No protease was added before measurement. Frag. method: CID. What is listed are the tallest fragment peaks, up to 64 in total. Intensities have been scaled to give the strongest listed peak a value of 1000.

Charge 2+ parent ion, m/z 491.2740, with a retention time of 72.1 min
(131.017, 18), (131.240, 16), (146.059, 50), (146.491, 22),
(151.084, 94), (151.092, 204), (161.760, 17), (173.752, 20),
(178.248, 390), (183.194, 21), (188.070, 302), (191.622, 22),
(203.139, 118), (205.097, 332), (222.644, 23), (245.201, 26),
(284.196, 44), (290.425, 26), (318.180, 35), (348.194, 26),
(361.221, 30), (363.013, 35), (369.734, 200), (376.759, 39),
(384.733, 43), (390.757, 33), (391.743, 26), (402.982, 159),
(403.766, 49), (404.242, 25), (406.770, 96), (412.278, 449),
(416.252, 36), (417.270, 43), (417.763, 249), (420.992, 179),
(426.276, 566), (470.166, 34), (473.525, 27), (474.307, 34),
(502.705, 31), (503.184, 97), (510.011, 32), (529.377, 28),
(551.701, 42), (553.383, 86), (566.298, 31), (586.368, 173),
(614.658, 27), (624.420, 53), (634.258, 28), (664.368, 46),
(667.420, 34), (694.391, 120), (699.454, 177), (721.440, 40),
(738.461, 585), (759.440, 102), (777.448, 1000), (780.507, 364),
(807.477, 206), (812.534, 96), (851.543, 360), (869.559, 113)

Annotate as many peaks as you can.
205.097 = y1 +W; 318.180 = y2 +L; 566.298 = y4 +TF; 694.391 = y5 +K; 807.477 = y6 +L; 404.242 = y6^2; 416.252 = b4; 664.368 = b6 +TF; 777.448 = b7 +L; 759.440 = b7-H2O

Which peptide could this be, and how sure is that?
1. SSLKTFLW, 99%